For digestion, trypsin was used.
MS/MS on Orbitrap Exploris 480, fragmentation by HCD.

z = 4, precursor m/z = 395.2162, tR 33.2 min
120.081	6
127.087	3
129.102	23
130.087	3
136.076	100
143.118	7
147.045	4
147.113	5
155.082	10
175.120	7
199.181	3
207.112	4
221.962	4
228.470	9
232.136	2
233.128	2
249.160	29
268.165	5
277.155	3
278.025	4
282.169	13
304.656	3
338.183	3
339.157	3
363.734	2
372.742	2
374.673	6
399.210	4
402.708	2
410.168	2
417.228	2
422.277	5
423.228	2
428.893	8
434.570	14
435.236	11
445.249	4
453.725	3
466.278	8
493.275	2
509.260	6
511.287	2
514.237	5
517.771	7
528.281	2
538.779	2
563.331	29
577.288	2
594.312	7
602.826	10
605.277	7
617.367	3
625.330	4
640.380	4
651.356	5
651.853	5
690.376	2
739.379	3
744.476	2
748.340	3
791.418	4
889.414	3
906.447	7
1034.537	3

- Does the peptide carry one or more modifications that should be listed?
  No, there is none to report.

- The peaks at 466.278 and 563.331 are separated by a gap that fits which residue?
  Delta = 97.053; match: proline (P) (residue mass 97.053).

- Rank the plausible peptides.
  YLPGIKDNNPYRK
Estimated confidence: secure

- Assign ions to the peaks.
  int. PG-CO = 127.087, y1-H2O = 129.102, y1-NH3 = 130.087, Y immonium = 136.076, y1 = 147.113, int. PG = 155.082, a2 = 249.160, int. LPG = 268.165, b2 = 277.155, y4²⁺ = 282.169, int. PYR = 417.228, y11³⁺ = 434.570, y7²⁺ = 453.725, y3 = 466.278, y8-NH3²⁺ = 509.260, int. PGIKD = 511.287, y8²⁺ = 517.771, y4 = 563.331, y10-NH3²⁺ = 594.312, y10²⁺ = 602.826, int. PGIKDN = 625.330, y11²⁺ = 651.356, y11²⁺ isotope = 651.853, y6 = 791.418, y7-NH3 = 889.414, y7 = 906.447, y8 = 1034.537

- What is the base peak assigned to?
  The m/z 136.076 peak is Y immonium, meaning the immonium ion of tyrosine.